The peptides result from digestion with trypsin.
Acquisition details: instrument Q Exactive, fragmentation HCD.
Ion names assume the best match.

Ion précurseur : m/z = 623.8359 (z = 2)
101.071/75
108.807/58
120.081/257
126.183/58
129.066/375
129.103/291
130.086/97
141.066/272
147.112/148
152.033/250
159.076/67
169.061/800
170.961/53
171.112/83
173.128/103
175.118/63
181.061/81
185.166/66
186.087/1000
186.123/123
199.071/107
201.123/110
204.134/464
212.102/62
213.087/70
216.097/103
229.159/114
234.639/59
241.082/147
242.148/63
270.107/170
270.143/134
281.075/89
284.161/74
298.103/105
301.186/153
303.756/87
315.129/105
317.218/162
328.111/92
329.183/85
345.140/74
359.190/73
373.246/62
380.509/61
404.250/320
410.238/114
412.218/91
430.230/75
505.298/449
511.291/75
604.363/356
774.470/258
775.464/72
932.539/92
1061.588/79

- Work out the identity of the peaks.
  y1 +K 147.112; y2 +G 204.134; y3 +L 317.218; y4 +S 404.250; y5 +T 505.298; y6 +V 604.363; y8 +GI 774.470; y10 +SA 932.539; y11 +E 1061.588; b2 +GQ 186.087; b3 +E 315.129; y1-H2O 129.103; y1-NH3 130.086; y2-H2O 186.123; b2-NH3 169.061; b3-NH3 298.103; internal AG 129.066; internal SA-H2O 141.066; internal SA 159.076; internal GI 171.112; internal VT-CO 173.128; internal VT 201.123; internal SAG 216.097; internal AGI 242.148; internal SAGI 329.183; internal QES 345.140; internal TSLG 359.190; Imm-Q 101.071

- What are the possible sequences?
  {"GQESAGIVTSLGK": 0.99}

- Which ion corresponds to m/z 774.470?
  m/z 774.470 represents y8, namely the last 8 residues (GIVTSLGK), charge 1+.